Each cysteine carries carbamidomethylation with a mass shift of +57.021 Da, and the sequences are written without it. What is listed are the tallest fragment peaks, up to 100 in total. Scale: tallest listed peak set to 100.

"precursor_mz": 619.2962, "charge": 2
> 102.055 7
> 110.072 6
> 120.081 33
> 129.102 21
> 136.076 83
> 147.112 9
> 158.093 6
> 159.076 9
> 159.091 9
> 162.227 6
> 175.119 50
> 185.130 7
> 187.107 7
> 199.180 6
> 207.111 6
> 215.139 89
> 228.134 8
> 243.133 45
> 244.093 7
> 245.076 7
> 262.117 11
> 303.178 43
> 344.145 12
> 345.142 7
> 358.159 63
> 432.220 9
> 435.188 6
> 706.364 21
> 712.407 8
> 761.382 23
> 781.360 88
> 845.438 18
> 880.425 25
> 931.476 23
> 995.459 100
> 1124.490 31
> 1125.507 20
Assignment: IEDVYWEQR
How sure: 0.99
Modifications: none | Elemental formula: C56H80N14O18 | Calculated mass: 1236.5775 Da | Bonds covered: 7 of 8 | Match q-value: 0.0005 | Observed mass: 1236.578 Da | Residues whose order the peaks leave open: Y5-W6
Marked peaks: 175.12: y1 +R; 303.18: y2 +Q; 432.22: y3 +E; 781.36: y5 +YW; 880.43: y6 +V; 995.46: y7 +D; 1124.49: y8 +E; 243.13: b2 +IE; 358.16: b3 +D; 158.09: y1-NH3; 215.14: a2; 245.08: internal ED; 344.15: internal EDV; 102.06: E immonium; 136.08: Y immonium; 159.09: W immonium

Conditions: Enzyme: trypsin. Run on Q Exactive HF, fragmented with HCD.